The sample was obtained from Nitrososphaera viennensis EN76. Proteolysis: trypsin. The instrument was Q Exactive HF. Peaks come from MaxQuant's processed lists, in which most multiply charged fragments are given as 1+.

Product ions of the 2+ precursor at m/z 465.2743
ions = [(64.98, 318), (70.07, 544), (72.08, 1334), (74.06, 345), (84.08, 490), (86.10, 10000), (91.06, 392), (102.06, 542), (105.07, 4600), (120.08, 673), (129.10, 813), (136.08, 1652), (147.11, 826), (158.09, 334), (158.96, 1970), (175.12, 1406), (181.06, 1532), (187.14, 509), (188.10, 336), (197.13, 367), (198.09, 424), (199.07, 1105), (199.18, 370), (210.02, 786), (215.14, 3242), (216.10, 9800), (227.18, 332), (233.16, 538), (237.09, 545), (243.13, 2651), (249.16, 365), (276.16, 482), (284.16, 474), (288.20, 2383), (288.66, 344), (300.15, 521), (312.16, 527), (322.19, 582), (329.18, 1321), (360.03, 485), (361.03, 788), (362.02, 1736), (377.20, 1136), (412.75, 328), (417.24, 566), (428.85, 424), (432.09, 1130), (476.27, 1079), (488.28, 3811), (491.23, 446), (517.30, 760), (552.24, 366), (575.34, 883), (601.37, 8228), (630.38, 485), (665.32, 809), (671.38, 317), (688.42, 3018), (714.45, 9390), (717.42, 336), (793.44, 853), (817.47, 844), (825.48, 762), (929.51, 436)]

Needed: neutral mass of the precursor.
In daltons, 928.534, from (m/z − 1.00728) × 2.

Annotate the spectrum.
y1 +R (175.12), y2 +I (288.20), y3 +E (417.24), y4 +A (488.28), y5 +L (601.37), y6 +I (714.45), b2 +SQ (216.10), b3 +I (329.18), y1-NH3 (158.09), y7-NH3 (825.48), y7-H2O 2+ (412.75), b2-H2O (198.09), b2-NH3 (199.07), b3-NH3 (312.16), a2 (188.10), int(IL-CO) (199.18), int(EI-CO) (215.14), int(IL) (227.18), int(EI) (243.13), Imm-L/I (86.10), Imm-E (102.06)

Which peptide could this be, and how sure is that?
SQILAEIR
Confidence in the match: secure

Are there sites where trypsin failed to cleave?
Count: 0.